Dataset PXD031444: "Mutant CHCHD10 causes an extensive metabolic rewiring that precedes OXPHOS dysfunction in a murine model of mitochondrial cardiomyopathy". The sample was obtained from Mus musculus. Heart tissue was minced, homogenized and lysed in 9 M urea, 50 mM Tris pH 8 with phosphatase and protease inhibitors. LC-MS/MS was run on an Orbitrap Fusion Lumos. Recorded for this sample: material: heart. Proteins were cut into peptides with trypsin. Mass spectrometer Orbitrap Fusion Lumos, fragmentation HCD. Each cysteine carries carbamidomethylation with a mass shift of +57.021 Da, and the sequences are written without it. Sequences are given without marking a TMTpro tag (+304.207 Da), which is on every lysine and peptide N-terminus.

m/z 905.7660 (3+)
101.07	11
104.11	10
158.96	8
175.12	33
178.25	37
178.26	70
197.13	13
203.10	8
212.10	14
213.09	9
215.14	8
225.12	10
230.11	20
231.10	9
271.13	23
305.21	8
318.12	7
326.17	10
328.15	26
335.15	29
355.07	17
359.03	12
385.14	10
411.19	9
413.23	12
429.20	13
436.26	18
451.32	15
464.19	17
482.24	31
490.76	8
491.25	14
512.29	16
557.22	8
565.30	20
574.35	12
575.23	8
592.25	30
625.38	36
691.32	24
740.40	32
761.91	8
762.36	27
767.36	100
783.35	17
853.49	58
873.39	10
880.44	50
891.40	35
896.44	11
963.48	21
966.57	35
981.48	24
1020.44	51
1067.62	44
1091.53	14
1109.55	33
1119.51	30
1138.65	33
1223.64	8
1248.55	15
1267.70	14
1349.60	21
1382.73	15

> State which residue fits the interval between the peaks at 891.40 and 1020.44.
The peaks are 129.04 apart, matching glutamate (E) with residue mass 129.04.

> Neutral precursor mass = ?
Multiplying (m/z − 1.00728) by 3 gives a neutral mass of 2714.276 Da.

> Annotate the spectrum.
175.12 -> y1 +R, 335.15 -> y2 +C, 464.19 -> y3 +E, 592.25 -> y4 +Q, 691.32 -> y5 +V, 762.36 -> y6 +A, 891.40 -> y7 +E, 1020.44 -> y8 +E, 1119.51 -> y9 +V, 1248.55 -> y10 +E, 1349.60 -> y11 +T, 783.35 -> b4, 896.44 -> b5 +L, 318.12 -> y2-NH3, 575.23 -> y4-NH3, 873.39 -> y7-H2O, 429.20 -> int. VEEA, 101.07 -> immonium Q, 305.21 -> tag ion

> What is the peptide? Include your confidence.
M[+15.9949]ESDLTQLQTEVEEAVQECR 99%

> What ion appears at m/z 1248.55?
The signal at m/z 1248.55 corresponds to y10, namely the last 10 residues (EVEEAVQECR), charge 1+.

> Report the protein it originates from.
Myosin-6 (Myh6, Q02566), residues 1732 to 1751.

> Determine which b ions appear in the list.
b4 and b5.